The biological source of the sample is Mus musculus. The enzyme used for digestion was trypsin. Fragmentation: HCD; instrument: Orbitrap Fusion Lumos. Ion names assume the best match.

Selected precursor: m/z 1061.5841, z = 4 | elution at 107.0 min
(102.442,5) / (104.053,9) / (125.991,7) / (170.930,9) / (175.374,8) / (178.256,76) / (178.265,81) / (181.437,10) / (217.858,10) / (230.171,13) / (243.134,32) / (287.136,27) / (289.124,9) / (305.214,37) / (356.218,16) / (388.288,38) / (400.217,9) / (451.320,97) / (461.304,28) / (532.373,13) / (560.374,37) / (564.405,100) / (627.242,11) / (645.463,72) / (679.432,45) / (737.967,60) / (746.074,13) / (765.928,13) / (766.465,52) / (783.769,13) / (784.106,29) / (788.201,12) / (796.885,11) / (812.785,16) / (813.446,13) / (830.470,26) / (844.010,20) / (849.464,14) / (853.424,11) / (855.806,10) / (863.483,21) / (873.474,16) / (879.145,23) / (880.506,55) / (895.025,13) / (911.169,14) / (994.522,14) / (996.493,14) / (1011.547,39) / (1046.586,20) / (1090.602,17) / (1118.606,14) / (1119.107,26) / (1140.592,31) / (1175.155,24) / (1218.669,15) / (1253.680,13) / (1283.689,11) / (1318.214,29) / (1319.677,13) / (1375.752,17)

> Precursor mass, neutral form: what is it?
Applying (m/z − 1.00728) × 4 yields 4242.307 Da.

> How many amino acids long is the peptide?
Length: 30 residues.

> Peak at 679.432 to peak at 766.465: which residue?
The distance between the peaks is 87.033, which fits the residue mass of serine (S), 87.032.

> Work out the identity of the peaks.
{"451.320": "y1", "564.405": "y2", "679.432": "y3", "766.465": "y4", "880.506": "y5", "1011.547": "y6", "1140.592": "y7", "1253.680": "y8", "645.463": "b3", "737.967": "b8 2+", "844.010": "b10 2+", "1046.586": "b13 2+", "1118.606": "b15 2+", "746.074": "b15 3+", "1175.155": "b16 2+", "783.769": "b16 3+", "1218.669": "b17 2+", "812.785": "b17 3+", "1318.214": "b19 2+", "879.145": "b19 3+", "863.483": "y5-NH3", "994.522": "y6-NH3", "243.134": "int. LE", "287.136": "int. SQA", "356.218": "int. LLE", "400.217": "int. ISQA", "830.470": "int. PNGEK[TMTpro]", "104.053": "imm. M", "305.214": "tag ion", "784.106": "b16 3+ M+1", "1119.107": "b15 2+ M+1"}

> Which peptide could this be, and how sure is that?
IVK[TMTpro]PNGEK[TMTpro]PDEFESGISQALLELEMNSDLK[TMTpro]
Certainty: almost certain, 99%
Other candidates: none close

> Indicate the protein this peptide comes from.
Small ribosomal subunit protein eS7 (Rps7, P62082), residues 8 to 37.